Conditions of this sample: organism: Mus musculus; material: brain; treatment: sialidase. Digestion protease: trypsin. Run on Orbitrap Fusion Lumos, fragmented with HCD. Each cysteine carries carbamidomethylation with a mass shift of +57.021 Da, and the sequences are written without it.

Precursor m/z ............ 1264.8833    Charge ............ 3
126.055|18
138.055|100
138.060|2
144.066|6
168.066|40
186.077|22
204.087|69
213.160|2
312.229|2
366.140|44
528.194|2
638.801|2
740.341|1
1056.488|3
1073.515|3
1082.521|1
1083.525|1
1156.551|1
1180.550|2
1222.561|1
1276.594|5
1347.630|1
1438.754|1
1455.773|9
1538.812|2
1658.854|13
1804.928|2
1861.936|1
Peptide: VLVAPPSEEAN[+2336.8511]TTK
How sure: fairly high
Elemental formula: C153H254N22O87; Calculated monoisotopic mass: 3791.6128 Da; Precursor error: +4.0 ppm; Explained intensity: 89%; Bonds covered: 3 of 13; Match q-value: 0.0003
Annotation: 138.055 is ox HexNAc fragment; 204.087 is ox HexNAc; 366.140 is ox HexHexNAc; 168.066 is ox HexNAc-2H2O; 186.077 is ox HexNAc-H2O; 1658.854 is Y1; 1455.773 is Y0; 144.066 is ox HexNAc fragment; 1056.488 is y(10)-NH3; 1073.515 is y(10); 213.160 is b(2); 312.229 is b(3); 1804.928 is Y1+Fuc; 528.194 is ox Hex2HexNAc; 1861.936 is Y2